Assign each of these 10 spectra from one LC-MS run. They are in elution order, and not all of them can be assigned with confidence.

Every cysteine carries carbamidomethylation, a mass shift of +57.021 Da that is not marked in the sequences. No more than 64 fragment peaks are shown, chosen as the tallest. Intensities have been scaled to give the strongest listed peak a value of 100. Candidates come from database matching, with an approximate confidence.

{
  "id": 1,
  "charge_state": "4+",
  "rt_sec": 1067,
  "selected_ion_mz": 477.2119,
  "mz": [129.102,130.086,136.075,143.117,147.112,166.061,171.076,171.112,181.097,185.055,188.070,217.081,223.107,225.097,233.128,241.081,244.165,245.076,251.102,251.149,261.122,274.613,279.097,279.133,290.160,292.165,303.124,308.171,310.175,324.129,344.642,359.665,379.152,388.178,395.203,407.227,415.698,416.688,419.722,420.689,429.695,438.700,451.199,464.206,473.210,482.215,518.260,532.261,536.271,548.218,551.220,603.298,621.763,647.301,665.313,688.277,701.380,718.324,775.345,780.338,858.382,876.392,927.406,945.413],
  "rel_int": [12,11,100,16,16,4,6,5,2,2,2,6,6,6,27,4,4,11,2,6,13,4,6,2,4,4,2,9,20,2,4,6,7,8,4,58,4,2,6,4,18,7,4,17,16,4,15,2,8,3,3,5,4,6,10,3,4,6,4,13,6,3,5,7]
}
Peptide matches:
#1 AVHSHADGTSYDEEPYK | almost certain, 99%
Elemental formula: C82H116N22O31; Precursor mass error: +0.4 ppm; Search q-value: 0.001; Protein: Dolichyl-diphosphooligosaccharide--protein glycosyltransferase subunit WBP1 (WBP1, P33767); Location: 269-285; Precursor neutral mass: 1904.818 Da
What each peak is: y1-H2O at 129.102 | y1-NH3 at 130.086 | imm(Y) at 136.075 | a2 at 143.117 | y1 at 147.112 | b2 at 171.112 | int DE-CO at 217.081 | int SY-CO at 223.107 | int HS at 225.097 | int PY-CO at 233.128 | int DE at 245.076 | int SY at 251.102 | int PY at 261.122 | int YD at 279.097 | b3-H2O at 290.160 | y2-H2O at 292.165 | b3 at 308.171 | y2 at 310.175 | int HAD at 324.129 | b7++ at 359.665 | b8++ at 388.178 | b4 at 395.203 | y3 at 407.227 | b9-H2O++ at 429.695 | b9++ at 438.700 | b10-H2O++ at 473.210 | b10++ at 482.215 | y4-H2O at 518.260 | b5 at 532.261 | y4 at 536.271 | b6 at 603.298 | y5-H2O at 647.301 | y5 at 665.313 | b7 at 718.324 | b8 at 775.345 | y6 at 780.338 | b9-H2O at 858.382 | b9 at 876.392 | b10-H2O at 945.413

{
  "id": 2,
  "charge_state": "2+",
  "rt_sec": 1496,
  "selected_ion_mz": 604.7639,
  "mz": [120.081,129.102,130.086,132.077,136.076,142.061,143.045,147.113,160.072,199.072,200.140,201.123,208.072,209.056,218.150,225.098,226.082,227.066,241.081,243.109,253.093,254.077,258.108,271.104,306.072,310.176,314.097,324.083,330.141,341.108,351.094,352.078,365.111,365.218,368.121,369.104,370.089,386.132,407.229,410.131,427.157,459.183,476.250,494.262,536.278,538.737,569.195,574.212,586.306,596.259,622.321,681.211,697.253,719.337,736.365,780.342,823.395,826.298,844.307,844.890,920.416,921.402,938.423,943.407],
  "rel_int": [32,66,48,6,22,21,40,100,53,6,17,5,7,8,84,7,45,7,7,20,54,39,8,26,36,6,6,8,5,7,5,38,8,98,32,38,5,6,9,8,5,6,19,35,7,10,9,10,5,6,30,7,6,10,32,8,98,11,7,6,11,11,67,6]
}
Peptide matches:
#1 [+27.9949]-NQDSNQEFAK | highly likely, 85%
Elemental formula: C49H73N15O21; Precursor mass error: +2.2 ppm; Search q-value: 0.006; Protein: Dolichyl-diphosphooligosaccharide--protein glycosyltransferase subunit WBP1 (WBP1, P33767); Location: 242-251; Precursor neutral mass: 1207.513 Da
What each peak is: imm(F) at 120.081 | y1-H2O at 129.102 | y1-NH3 at 130.086 | b1 at 143.045 | y1 at 147.113 | y2-H2O at 200.140 | y2-NH3 at 201.123 | y2 at 218.150 | a2 at 243.109 | b2-H2O at 253.093 | b2-NH3 at 254.077 | int QE at 258.108 | b2 at 271.104 | int SNQ at 330.141 | y3 at 365.218 | b3-H2O at 368.121 | b3-NH3 at 369.104 | b3 at 386.132 | int SNQE at 459.183 | y4-H2O at 476.250 | y4 at 494.262 | b5-H2O at 569.195 | y5 at 622.321 | b6-H2O at 697.253 | y6-NH3 at 719.337 | y6 at 736.365 | y7 at 823.395 | b7-H2O at 826.298 | b7 at 844.307 | y8-H2O at 920.416 | y8-NH3 at 921.402 | y8 at 938.423

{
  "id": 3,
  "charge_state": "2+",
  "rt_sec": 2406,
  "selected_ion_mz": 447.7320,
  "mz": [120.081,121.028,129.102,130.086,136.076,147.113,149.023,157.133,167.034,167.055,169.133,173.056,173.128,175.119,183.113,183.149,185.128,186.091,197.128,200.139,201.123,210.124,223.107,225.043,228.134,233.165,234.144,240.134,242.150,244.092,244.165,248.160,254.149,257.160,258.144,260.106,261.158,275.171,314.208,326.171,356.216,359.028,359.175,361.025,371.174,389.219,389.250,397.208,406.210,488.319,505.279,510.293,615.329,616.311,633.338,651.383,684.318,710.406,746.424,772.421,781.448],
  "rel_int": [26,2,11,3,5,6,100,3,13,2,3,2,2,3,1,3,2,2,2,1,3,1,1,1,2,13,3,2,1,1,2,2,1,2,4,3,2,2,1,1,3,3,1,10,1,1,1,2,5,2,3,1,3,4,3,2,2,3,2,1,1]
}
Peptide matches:
#1 PLSAYDTK | about even, 45%
Precursor neutral mass: 893.449 Da
What each peak is: y1-H2O at 129.102 | y1-NH3 at 130.086 | imm(Y) at 136.076 | y1 at 147.113 | a2 at 183.149 | y2 at 248.160 | y6 at 684.318

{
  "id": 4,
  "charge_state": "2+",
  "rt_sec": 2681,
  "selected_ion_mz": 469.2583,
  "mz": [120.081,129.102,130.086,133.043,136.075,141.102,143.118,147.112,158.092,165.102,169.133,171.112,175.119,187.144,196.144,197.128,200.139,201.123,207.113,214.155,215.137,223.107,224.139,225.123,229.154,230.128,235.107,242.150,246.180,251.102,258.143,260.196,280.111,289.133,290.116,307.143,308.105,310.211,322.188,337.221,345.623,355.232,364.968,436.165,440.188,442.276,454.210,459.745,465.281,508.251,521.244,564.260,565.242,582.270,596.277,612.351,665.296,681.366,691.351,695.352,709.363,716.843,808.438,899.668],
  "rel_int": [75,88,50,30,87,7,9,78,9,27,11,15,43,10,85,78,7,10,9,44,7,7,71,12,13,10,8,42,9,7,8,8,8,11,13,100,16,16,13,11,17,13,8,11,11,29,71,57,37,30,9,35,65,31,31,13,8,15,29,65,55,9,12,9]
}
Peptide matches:
#1 QLIQFCK as its M+1 isotope | highly likely, 90%
Elemental formula: C42H69N11O11S; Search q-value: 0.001; Precursor neutral mass: 936.502 Da (M+1 peak)
What each peak is: imm(F) at 120.081 | y1-H2O at 129.102 | y1-NH3 at 130.086 | imm(C(cam)) at 133.043 | y1 at 147.112 | a2 at 214.155 | b2-H2O at 224.139 | b2-NH3 at 225.123 | b2 at 242.150 | int FC-CO at 280.111 | y2-H2O at 289.133 | y2-NH3 at 290.116 | y2 at 307.143 | int FC at 308.105 | b3-H2O at 337.221 | b3 at 355.232 | int QFC at 436.165 | y3 at 454.210 | prec-H2O++ at 459.745 | b4-H2O at 465.281 | y4-H2O at 564.260 | y4-NH3 at 565.242 | y4 at 582.270 | b5-H2O at 612.351 | y5 at 695.352 | y6 at 808.438

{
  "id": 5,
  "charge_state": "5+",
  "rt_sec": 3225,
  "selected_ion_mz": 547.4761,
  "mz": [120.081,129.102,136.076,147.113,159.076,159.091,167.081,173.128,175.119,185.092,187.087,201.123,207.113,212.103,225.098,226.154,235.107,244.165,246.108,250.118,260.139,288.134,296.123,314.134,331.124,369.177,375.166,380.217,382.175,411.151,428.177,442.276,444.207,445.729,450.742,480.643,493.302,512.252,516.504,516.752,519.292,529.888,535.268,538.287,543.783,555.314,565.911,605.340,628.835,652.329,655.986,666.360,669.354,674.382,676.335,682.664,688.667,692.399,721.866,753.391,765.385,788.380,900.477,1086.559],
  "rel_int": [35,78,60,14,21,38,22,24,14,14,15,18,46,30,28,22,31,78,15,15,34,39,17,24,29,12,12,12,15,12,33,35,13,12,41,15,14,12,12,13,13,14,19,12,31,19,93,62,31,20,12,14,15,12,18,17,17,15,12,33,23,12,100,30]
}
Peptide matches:
#1 KLPSENPNYLSHSLSSSHSFFQPK as its M+2 isotope | highly likely, 85%
Elemental formula: C123H183N33O38; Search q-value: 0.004; Protein: RNA-binding protein VTS1 (VTS1, Q08831); Location: 339-362; Precursor neutral mass: 2732.344 Da (M+2 peak)
What each peak is: imm(F) at 120.081 | y1-H2O at 129.102 | imm(Y) at 136.076 | y1 at 147.113 | y2-H2O at 226.154 | y2 at 244.165 | int PSE-H2O at 296.123 | int PSE at 314.134 | int SEN at 331.124 | int PNY at 375.166 | int SFF at 382.175 | int PSEN at 428.177 | y7++ at 445.729 | y4 at 519.292 | b5-NH3 at 538.287 | b5 at 555.314 | b6-NH3 at 652.329 | y17+++ at 655.986 | y5 at 666.360 | b6 at 669.354 | y12++ at 676.335 | y6 at 753.391 | y14++ at 788.380

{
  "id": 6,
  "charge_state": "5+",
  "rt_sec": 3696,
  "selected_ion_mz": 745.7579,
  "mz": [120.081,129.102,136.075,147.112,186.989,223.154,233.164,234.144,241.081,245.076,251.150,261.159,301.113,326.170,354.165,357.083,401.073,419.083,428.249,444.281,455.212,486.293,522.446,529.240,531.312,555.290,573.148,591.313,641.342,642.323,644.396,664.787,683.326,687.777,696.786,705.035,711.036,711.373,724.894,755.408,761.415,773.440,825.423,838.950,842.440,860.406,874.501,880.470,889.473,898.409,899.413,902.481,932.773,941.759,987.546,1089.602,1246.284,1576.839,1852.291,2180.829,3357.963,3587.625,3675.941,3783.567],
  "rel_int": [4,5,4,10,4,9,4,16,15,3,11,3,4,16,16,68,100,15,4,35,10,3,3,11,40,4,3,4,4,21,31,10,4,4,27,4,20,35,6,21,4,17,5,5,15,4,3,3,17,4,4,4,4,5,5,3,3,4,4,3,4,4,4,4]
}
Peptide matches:
#1 HLDYLLSPTSGPASDKHTQVEEGDDEEELSPLSK as its M+1 isotope | highly likely, 90%
Elemental formula: C159H247N41O62; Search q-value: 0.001; Protein: Membrane-anchored lipid-binding protein YSP2 (YSP2, Q06681); Location: 330-363; Precursor neutral mass: 3723.753 Da (M+1 peak)
What each peak is: y1-H2O at 129.102 | imm(Y) at 136.075 | y1 at 147.112 | a2 at 223.154 | y2 at 234.144 | b2 at 251.150 | y4 at 444.281 | b4 at 529.240 | y5 at 531.312 | b5 at 642.323 | y6 at 644.396 | b6 at 755.408 | y7 at 773.440 | b7 at 842.440 | b25+++ at 898.409 | y8 at 902.481

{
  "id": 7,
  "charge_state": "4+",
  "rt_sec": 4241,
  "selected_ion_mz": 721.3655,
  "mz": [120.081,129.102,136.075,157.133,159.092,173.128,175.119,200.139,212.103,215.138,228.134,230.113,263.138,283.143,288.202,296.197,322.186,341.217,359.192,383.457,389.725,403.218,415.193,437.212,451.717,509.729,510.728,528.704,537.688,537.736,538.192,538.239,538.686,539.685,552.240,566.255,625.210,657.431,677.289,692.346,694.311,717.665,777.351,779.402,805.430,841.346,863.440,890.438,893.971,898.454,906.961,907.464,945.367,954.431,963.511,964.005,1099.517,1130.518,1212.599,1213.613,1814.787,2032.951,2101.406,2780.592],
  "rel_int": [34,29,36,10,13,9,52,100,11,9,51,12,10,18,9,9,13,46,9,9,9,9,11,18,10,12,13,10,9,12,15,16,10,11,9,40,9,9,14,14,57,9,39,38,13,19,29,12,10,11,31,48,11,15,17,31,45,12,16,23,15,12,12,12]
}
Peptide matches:
#1 LANHGQAILCTIHQPSAILM[+15.9949]QEFDR as its M+3 isotope | highly likely, 90%
Elemental formula: C124H199N37O38S2; Protein: Pleiotropic ABC efflux transporter of multiple drugs (PDR5, P33302); Location: 1056-1080; Precursor neutral mass: 2881.433 Da (M+3 peak)
What each peak is: imm(F) at 120.081 | a2 at 157.133 | y1 at 175.119 | b8++ at 403.218 | y3 at 437.212 | y4 at 566.255 | y5-NH3 at 677.289 | b7 at 692.346 | y5 at 694.311 | y6-CH4SO at 777.351 | b14++ at 779.402 | b8 at 805.430 | y6 at 841.346 | y7-CH4SO at 890.438 | b17-NH3++ at 898.454 | b17++ at 906.961 | b17++ 13C at 907.464 | y7 at 954.431 | b18++ at 963.511 | b18++ 13C at 964.005

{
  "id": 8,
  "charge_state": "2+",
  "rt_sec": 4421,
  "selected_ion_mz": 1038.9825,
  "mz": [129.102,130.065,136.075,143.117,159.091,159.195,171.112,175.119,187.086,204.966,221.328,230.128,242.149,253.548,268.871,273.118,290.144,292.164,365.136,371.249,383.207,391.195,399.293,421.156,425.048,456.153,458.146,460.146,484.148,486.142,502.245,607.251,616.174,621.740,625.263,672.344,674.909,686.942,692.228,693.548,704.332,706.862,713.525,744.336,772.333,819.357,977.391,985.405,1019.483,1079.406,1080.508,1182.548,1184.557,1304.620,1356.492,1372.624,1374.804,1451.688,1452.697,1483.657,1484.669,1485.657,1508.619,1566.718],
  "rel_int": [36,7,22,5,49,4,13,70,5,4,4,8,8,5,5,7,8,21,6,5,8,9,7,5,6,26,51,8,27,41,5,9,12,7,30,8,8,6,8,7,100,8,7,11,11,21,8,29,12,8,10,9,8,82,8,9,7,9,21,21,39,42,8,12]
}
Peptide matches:
#1 MSYKDFPQLFN[+0.9840]GGQATDR as its M+1 isotope | more likely than not, 70%
Precursor neutral mass: 2075.950 Da (M+1 peak)
What each peak is: imm(Y) at 136.075 | y1 at 175.119 | y2-NH3 at 273.118 | y2 at 290.144 | y3 at 391.195 | b5-H2O at 607.251 | b5 at 625.263 | y7 at 704.332 | a6 at 744.336 | b6 at 772.333 | y8 at 819.357 | y12 at 1304.620 | b11 at 1372.624 | y13 at 1451.688 | y13 13C at 1452.697 | y14 at 1566.718

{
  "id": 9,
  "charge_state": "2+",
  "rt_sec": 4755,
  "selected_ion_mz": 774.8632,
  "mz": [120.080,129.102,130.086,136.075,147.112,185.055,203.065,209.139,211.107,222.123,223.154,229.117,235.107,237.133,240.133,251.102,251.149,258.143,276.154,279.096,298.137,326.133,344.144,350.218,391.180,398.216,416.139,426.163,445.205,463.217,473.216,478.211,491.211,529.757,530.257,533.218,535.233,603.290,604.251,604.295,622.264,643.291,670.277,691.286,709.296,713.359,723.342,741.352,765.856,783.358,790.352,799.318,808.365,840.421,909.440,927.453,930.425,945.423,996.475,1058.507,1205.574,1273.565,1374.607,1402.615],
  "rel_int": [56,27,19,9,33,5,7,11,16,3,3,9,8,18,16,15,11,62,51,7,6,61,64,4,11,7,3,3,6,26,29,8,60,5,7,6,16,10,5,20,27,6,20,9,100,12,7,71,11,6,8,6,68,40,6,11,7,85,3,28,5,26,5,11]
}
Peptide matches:
#1 [+27.9949]-LSDFLHVSSGSDEK | highly likely, 90%
Elemental formula: C66H101N17O26; Precursor mass error: +1.0 ppm; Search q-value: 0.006; Protein: Dolichyl-diphosphooligosaccharide--protein glycosyltransferase subunit 1 (OST1, P41543); Location: 345-358; Precursor neutral mass: 1547.712 Da
What each peak is: imm(F) at 120.080 | y1-H2O at 129.102 | y1-NH3 at 130.086 | y1 at 147.112 | int SD-H2O at 185.055 | int SD at 203.065 | int HV-CO at 209.139 | b2-H2O at 211.107 | int LH-CO at 223.154 | b2 at 229.117 | int HV at 237.133 | int LH at 251.149 | y2-H2O at 258.143 | y2 at 276.154 | b3-H2O at 326.133 | b3 at 344.144 | int LHV at 350.218 | y3 at 391.180 | int FLH at 398.216 | a4 at 463.217 | y9++ at 473.216 | y4 at 478.211 | b4 at 491.211 | y10++ at 529.757 | y10++ 13C at 530.257 | y5 at 535.233 | y11++ at 603.290 | y6-H2O at 604.251 | b5 at 604.295 | y6 at 622.264 | y7-H2O at 691.286 | y7 at 709.296 | a6 at 713.359 | b6-H2O at 723.342 | b6 at 741.352 | prec-H2O++ at 765.856 | y8-H2O at 790.352 | y8 at 808.365 | b7 at 840.421 | b8-H2O at 909.440 | b8 at 927.453 | y9 at 945.423 | b9-H2O at 996.475 | y10 at 1058.507 | y11 at 1205.574 | b12 at 1273.565 | a13 at 1374.607 | b13 at 1402.615

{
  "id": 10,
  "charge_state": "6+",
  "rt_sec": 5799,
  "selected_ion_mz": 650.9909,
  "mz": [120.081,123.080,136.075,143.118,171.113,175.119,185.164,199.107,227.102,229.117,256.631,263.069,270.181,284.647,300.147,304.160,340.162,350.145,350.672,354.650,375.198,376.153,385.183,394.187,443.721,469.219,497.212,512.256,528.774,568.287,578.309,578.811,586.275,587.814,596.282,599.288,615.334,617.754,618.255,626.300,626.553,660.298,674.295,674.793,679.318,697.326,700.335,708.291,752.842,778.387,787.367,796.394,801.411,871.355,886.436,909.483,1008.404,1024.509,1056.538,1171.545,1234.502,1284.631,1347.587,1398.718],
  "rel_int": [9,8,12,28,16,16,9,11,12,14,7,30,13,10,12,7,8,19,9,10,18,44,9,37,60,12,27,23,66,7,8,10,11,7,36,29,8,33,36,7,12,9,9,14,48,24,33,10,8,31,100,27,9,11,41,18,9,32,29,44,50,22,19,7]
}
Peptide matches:
#1 Q[+0.9840]THFVTVLDMLLPEGATDHYFTDLVGLVSTSHAER | highly likely, 85%
Elemental formula: C174H266N44O56S; Precursor mass error: -0.6 ppm; Protein: Dolichyl-diphosphooligosaccharide--protein glycosyltransferase subunit 1 (OST1, P41543); Location: 284-318; Precursor neutral mass: 3899.902 Da
What each peak is: imm(F) at 120.081 | imm(Y) at 136.075 | int GL-CO at 143.118 | int GL at 171.113 | y1 at 175.119 | int PE-CO at 199.107 | int PE at 227.102 | int LD at 229.117 | y4++ at 256.631 | int LVG at 270.181 | y5++ at 300.147 | y2 at 304.160 | a3 at 340.162 | b3-H2O at 350.145 | y6++ at 350.672 | y3 at 375.198 | y7-H2O++ at 385.183 | y7++ at 394.187 | y8++ at 443.721 | b4-H2O at 497.212 | y4 at 512.256 | y10++ at 528.774 | y11++ at 578.309 | y11++ 13C at 578.811 | b5-H2O at 596.282 | y5 at 599.288 | b6-H2O at 697.326 | y6 at 700.335 | y7 at 787.367 | b7-H2O at 796.394 | y8 at 886.436 | b8-H2O at 909.483 | b9-H2O at 1024.509 | y10 at 1056.538

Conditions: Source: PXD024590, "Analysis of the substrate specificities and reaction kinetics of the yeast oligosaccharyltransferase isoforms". The sample was taken from Saccharomyces cerevisiae. Immunopurified OST complexes (Ost4-1D4 tag) digested by FASP with trypsin; for site occupancy, peptides deglycosylated with EndoH; C18 ZipTip desalting; nanoLC C18 on Q Exactive, HCD data-dependent MS/MS (400–2000 m/z for occupancy, 800–2000 m/z for glycoprofiling). The proteins underwent trypsin digestion. Spectra were recorded on Q Exactive using HCD fragmentation.